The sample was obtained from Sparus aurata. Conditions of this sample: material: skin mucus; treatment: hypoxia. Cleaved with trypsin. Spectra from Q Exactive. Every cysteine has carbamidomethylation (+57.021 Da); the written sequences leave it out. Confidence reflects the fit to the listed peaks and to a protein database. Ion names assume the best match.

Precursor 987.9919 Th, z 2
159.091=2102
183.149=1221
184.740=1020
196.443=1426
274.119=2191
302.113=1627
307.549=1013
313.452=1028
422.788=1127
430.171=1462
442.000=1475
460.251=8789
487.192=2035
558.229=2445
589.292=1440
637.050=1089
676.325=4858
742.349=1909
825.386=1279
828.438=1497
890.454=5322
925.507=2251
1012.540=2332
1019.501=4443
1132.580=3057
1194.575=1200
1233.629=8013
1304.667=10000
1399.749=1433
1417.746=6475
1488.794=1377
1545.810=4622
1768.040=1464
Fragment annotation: 460.251: y(4) | 589.292: y(5) | 676.325: y(6) | 890.454: y(8) | 1019.501: y(9) | 1132.580: y(10) | 1233.629: y(11) | 1304.667: y(12) | 1417.746: y(13) | 1488.794: y(14) | 1545.810: y(15) | 302.113: b(2) | 430.171: b(3) | 487.192: b(4) | 558.229: b(5) | 742.349: b(7) | 1399.749: y(13)-H2O | 828.438: y(16)-H2O²⁺ | 825.386: b(8)-H2O | 274.119: a(2) | 159.091: Imm-W
Possible peptides:
1. DWQGALATLETISEPTSR	99%
Mods: none | Mass error: -0.1 ppm | Protein: NADPH oxidase activator 1 (A0A671WS66) | Residues: 21-38